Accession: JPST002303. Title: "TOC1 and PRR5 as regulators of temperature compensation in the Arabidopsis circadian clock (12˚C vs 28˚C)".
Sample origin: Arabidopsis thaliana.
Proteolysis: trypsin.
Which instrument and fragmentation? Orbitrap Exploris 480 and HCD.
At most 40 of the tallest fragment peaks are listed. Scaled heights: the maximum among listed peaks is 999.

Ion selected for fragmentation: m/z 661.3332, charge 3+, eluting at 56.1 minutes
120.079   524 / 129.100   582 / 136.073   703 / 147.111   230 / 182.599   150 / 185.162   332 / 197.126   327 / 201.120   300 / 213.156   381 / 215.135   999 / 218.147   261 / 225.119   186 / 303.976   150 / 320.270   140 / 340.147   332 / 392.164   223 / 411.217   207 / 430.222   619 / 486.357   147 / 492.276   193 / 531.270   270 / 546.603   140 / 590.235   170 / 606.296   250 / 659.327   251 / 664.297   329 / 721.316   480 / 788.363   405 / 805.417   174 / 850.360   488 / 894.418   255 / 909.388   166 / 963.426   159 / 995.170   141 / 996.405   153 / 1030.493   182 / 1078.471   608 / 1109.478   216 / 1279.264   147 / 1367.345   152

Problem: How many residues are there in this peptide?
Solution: 17 amino acid residues.

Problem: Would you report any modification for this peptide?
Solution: None to report.

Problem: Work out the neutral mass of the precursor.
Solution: That works out to 1980.978 Da: (m/z − 1.00728) × 3.

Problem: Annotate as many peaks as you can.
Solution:
- 147.111: y(1) +K
- 218.147: y(2) +A
- 430.222: y(4) +PD
- 531.270: y(5) +T
- 659.327: y(6) +Q
- 788.363: y(7) +E
- 1030.493: y(9) +EL
- 492.276: b(4)
- 129.100: y(1)-H2O
- 201.120: y(2)-NH3
- 805.417: b(7)-H2O
- 590.235: internal PSFEE
- 120.079: immonium F
- 136.073: immonium Y

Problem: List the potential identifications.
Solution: {"YTKVPSFEELEQTPDAK": 0.99}
Likely also present: EIDIEDTLGC[+57.0215]R, 2+, precursor 660.81. Ions: y(3) 392.164, y(5) 606.296, y(6) 721.316, y(7) 850.360, y(9) 1078.471